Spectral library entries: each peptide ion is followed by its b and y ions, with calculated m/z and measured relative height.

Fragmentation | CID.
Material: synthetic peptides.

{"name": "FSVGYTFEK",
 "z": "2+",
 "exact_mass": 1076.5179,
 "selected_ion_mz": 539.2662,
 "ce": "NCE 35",
 "mzs": [235.108,276.155,334.176,391.198,422.216,423.224,465.732,524.271,554.261,655.309,687.335,744.356,843.425,930.457,931.420],
 "intensities": [25,1,2,5,18,6,1,15,2,1,20,100,97,15,9],
 "annotation": ["b2","y2","b3","b4","y7^2","y3","y8^2","y4","b5","b6","y5","y6","y7","y8","b8"]}

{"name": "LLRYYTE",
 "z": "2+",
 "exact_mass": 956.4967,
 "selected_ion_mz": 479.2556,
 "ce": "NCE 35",
 "mzs": [148.060,227.175,249.108,355.205,366.172,383.277,405.729,412.171,422.714,546.340,575.235,709.403,731.336,810.451,844.420],
 "intensities": [27,10,54,1,2,30,19,5,32,8,8,73,47,100,7],
 "annotation": ["y1","b2","y2","b5^2","y5^2","b3","b6^2","y3","y6^2","b4","y4","b5","y5","b6","y6"]}

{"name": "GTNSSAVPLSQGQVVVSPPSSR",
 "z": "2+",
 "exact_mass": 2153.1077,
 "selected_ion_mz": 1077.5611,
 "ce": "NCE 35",
 "mzs": [360.151,446.236,447.183,518.221,543.289,617.289,630.321,664.352,714.342,720.894,729.389,769.420,818.954,827.426,828.457,897.989,914.458,927.526,941.505,998.527,1042.516,1049.050,1055.584,1099.538,1112.606,1227.596,1240.664,1326.665,1327.696,1425.733,1440.781,1524.802,1537.833,1611.834,1636.902,1707.939,1708.886,1892.971],
 "intensities": [1,1,2,3,39,10,46,1,1,2,17,5,5,4,23,2,6,9,5,2,5,3,13,2,10,9,5,6,12,8,2,27,100,25,5,3,2,1],
 "annotation": ["b4","y4","b5","b6","y5","b7","y6","y13^2","b8","y14^2","y7","y15^2","y16^2","b9","y8","y18^2","b10","y9","y19^2","y20^2","b11","y21^2","y10","b12","y11","b13","y12","b14","y13","b15","y14","b16","y15","b17","y16","y17","b18","b20"]}

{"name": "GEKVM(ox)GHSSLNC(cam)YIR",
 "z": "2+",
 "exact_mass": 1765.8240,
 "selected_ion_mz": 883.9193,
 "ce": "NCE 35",
 "mzs": [414.235,561.270,611.297,725.340,726.840,755.350,790.887,838.424,842.383,855.409,925.456,1012.488,1042.499,1149.547,1156.542,1206.568,1353.604,1452.672,1592.720],
 "intensities": [27,9,18,36,27,36,100,36,64,9,55,91,9,45,9,73,45,9,9],
 "annotation": ["b4","b5","y4","y5","y12^2","b7","y13^2","y6","b8","y14^2","y7","y8","b10","y9","b11","y10","y11","y12","b14"]}

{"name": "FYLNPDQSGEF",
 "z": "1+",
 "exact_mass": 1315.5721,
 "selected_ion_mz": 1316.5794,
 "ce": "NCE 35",
 "mzs": [538.266,567.241,635.319,682.268,750.346,779.321,878.404,893.364,965.436,1006.448,1022.458,1151.500,1169.511],
 "intensities": [4,4,1,1,7,100,16,32,18,13,7,57,2],
 "annotation": ["b4","y5","b5","y6","b6","y7","b7","y8","b8","y9","b9","b10","y10"]}

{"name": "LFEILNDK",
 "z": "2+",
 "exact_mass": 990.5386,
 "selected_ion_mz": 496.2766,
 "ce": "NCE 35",
 "mzs": [261.160,262.140,376.183,390.202,439.735,489.267,503.286,602.351,616.370,730.413,731.393,845.440,878.462],
 "intensities": [35,5,11,17,2,17,3,24,6,2,100,1,7],
 "annotation": ["b2","y2","y3","b3","y7^2","y4","b4","y5","b5","b6","y6","b7","y7"]}

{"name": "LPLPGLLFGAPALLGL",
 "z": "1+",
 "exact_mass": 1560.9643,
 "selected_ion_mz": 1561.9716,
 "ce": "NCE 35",
 "mzs": [478.302,583.381,591.386,654.419,704.471,711.440,851.539,858.508,908.560,971.592,979.598,1076.650,1147.687,1238.751,1260.771,1351.835,1373.855,1430.877,1448.888],
 "intensities": [3,9,7,3,5,2,20,7,7,4,94,2,26,77,69,11,100,28,8],
 "annotation": ["b5","y6","b6","y7","b7","y8","b8","y9","b9","y10","b10","b11","b12","y13","b13","y14","b14","b15","y15"]}

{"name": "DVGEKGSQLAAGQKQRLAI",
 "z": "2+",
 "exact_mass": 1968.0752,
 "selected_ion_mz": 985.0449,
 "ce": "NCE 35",
 "mzs": [401.167,472.324,529.262,586.283,600.383,673.315,720.918,728.478,784.965,801.374,827.437,849.487,856.536,877.997,883.979,913.558,914.458,919.498,927.531,1055.632,1056.532,1113.553,1168.716,1241.612,1296.775,1369.707,1383.807,1440.828,1497.766,1568.923],
 "intensities": [3,6,1,3,8,2,7,12,29,3,9,4,5,25,13,29,12,58,100,31,16,1,17,3,7,5,8,28,2,3],
 "annotation": ["b4","y4","b5","b6","y5","b7","y14^2","y6","y15^2","b8","b16^2","y16^2","y7","y17^2","b17^2","y8","b9","b18^2","y18^2","y10","b11","b12","y11","b13","y12","b14","y13","y14","b15","y15"]}

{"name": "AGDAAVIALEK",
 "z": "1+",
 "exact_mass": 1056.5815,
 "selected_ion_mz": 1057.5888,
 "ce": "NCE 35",
 "mzs": [315.130,386.167,389.239,460.277,485.235,573.361,598.320,669.357,672.429,743.466,782.441,814.503,911.483,929.530,986.552],
 "intensities": [3,11,8,57,31,57,40,100,28,9,61,78,48,13,2],
 "annotation": ["b4","b5","y3","y4","b6","y5","b7","b8","y6","y7","b9","y8","b10","y9","y10"]}